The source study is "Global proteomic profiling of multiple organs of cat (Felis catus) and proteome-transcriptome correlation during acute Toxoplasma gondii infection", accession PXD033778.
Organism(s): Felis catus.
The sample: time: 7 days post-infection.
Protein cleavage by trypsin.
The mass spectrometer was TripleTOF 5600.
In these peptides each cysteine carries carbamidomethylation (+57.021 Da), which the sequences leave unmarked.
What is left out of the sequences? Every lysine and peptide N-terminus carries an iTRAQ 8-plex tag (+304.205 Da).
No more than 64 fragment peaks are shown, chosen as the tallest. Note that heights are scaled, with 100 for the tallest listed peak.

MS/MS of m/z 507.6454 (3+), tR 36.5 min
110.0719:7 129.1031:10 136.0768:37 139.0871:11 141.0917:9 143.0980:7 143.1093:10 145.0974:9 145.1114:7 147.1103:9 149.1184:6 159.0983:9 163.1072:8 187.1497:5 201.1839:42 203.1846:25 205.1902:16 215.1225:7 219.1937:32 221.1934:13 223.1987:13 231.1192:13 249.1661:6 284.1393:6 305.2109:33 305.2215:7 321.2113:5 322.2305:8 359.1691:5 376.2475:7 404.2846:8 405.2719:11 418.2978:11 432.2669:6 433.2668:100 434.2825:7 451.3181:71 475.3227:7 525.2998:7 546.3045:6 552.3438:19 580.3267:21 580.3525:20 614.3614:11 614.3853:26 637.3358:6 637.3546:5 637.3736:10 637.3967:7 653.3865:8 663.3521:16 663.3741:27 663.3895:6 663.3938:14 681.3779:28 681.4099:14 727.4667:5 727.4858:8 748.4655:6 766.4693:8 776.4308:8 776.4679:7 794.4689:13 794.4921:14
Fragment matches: imm(Y) (136.0768), intact tag (305.2109), a1 (405.2719), b1 (433.2668), y1 (451.3181), a2 (552.3438), y2 (614.3853), a3 (653.3865), b3-H2O (663.3741), b3 (681.3779), y3 (727.4667), b4-H2O (776.4679), b4 (794.4689)
Peptide: QFTLLYK
Probability correct: 95%
Competing matches: none
PTMs: only the fixed ones | Formula: C59[13C]14H117N15[15N]2O17 | Calculated mass: 1519.9224 Da | Mass error: -5.3 ppm | Share of listed intensity explained: 42% | Bond coverage: 5 of 6 | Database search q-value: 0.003 | Organism: Felis catus | Neutral mass: 1519.914 Da | Order not fixed by the main ion series: F2-T3